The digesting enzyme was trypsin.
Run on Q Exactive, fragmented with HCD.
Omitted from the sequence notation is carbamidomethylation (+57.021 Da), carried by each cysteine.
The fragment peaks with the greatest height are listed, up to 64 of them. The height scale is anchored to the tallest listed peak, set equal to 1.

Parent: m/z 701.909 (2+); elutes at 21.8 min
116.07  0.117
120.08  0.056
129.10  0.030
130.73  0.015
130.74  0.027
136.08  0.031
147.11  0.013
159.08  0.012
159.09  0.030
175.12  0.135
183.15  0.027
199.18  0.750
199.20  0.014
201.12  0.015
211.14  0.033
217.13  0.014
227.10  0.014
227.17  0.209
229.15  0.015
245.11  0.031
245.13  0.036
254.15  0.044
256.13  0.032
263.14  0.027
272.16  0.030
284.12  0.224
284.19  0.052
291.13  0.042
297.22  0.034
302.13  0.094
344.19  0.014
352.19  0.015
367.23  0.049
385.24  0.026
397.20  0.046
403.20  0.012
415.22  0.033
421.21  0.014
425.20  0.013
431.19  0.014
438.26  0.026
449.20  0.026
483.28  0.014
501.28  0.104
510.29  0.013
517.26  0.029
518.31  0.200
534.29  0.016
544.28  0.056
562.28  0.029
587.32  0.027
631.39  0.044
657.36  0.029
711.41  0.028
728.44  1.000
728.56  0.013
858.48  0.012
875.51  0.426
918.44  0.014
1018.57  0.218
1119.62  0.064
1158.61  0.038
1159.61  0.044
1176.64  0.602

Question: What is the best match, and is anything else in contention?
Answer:
1. LIGTE(me)FPLPFVR: highly likely, 90%

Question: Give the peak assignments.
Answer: imm(F) at 120.08, int(GT) at 159.08, y1+ at 175.12, int(PL-CO) at 183.15, a2+ at 199.18, int(PL) at 211.14, int(FP-CO) at 217.13, int(TE(me)-H2O) at 227.10, b2+ at 227.17, int(TE(me)) at 245.11, int(FP) at 245.13, int(IGT-H2O) at 254.15, int(E(me)F-CO) at 263.14, int(IGT) at 272.16, int(GTE(me)-H2O) at 284.12, b3+ at 284.19, int(E(me)F) at 291.13, int(GTE(me)) at 302.13, int(PFV) at 344.19, b4-H2O+ at 367.23, b4+ at 385.24, int(IGTE(me)) at 415.22, y7++ at 438.26, int(GTE(me)F) at 449.20, y4-NH3+ at 501.28, b5-H2O+ at 510.29, y4+ at 518.31, y5+ at 631.39, b6-H2O+ at 657.36, y6-NH3+ at 711.41, y6+ at 728.44, y7-NH3+ at 858.48, y7+ at 875.51, y8+ at 1018.57, y9+ at 1119.62, y10-NH3+ at 1159.61, y10+ at 1176.64

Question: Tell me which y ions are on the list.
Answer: y1, y4, y5, y6, y7, y8, y9 and y10.

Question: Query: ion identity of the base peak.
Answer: mz=728.44; ion=y6+; description=the last 6 residues (PLPFVR), charge 1+